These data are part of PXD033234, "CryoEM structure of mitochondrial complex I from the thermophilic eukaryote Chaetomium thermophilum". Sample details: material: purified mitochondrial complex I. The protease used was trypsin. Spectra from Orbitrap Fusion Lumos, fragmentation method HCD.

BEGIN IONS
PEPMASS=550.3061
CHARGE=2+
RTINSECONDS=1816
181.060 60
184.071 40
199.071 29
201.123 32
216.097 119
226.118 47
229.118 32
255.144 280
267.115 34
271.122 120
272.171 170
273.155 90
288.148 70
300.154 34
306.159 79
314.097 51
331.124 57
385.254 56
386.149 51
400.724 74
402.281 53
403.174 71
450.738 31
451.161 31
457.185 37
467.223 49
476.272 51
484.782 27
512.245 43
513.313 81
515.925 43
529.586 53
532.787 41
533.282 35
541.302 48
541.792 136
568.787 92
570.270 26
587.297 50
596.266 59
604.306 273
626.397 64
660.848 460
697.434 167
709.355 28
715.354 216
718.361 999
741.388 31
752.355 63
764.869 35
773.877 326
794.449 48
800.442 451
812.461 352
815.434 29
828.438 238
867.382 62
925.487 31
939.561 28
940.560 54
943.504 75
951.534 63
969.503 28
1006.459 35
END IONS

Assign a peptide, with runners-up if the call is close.
MRDALQIPR
Assignment confidence: 99%
Lower-ranked matches: none in contention

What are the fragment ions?
255.144: y2-NH3, 271.122: b2-NH3, 272.171: y2, 288.148: b2, 300.154: internal DAL, 385.254: y3, 386.149: b3-NH3, 403.174: b3, 457.185: b4-NH3, 476.272: y8-NH3^2+, 484.782: y8^2+, 513.313: y4, 541.302: precursor-H2O^2+, 541.792: precursor-NH3^2+, 570.270: b5-NH3, 587.297: b5, 626.397: y5, 697.434: y6, 715.354: b6, 794.449: y7-H2O, 800.442: a7, 812.461: y7, 828.438: b7, 925.487: b8, 951.534: y8-NH3

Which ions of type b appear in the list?
b2, b3, b5, b6, b7 and b8.